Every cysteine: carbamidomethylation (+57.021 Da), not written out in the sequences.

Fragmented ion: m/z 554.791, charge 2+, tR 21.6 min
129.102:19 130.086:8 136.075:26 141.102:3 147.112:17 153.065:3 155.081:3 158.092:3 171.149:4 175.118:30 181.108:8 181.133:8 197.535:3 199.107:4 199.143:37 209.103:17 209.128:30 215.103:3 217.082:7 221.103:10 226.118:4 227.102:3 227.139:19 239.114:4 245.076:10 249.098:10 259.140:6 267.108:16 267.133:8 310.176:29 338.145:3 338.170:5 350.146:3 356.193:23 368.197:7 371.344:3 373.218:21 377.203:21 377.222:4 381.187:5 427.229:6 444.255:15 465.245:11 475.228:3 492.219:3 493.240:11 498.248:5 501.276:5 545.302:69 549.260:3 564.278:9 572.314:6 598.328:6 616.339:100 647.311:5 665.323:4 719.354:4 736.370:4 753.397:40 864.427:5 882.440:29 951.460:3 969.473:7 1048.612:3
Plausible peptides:
1. (+26)-LSEHATAPTR, 90%
Modified residues: an acetaldehyde adduct on the N-terminus; Theoretical neutral mass: 1107.5673 Da; Residues the ladder does not order: P8-T9
Peak annotations: 158.09: y1-NH3+; 175.12: y1+; 181.11: int HA-CO; 199.11: int PT; 199.14: a2+; 209.10: int HA; 209.13: b2-H2O+; 217.08: int SE; 227.14: b2+; 239.11: int EH-CO; 249.10: int EH-H2O; 259.14: y2-NH3+; 267.11: int EH; 338.15: int EHA; 338.17: b3-H2O+; 356.19: y3-NH3+; 368.20: y7-H2O++; 373.22: y3+; 377.20: y7++; 381.19: int HATA; 427.23: y4-NH3+; 444.26: y4+; 465.25: a4+; 475.23: b4-H2O+; 493.24: b4+; 545.30: y5+; 564.28: b5+; 598.33: y6-H2O+; 616.34: y6+; 647.31: b6-H2O+; 665.32: b6+; 753.40: y7+; 864.43: y8-H2O+; 882.44: y8+; 951.46: y9-H2O+; 969.47: y9+

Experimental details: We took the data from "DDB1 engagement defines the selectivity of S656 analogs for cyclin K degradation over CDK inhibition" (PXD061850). The sample was taken from Homo sapiens. Experimental condition: strain: OCI-AML5; material: cells. Proteolysis was carried out with trypsin. Recorded with HCD fragmentation (instrument: Q Exactive HF).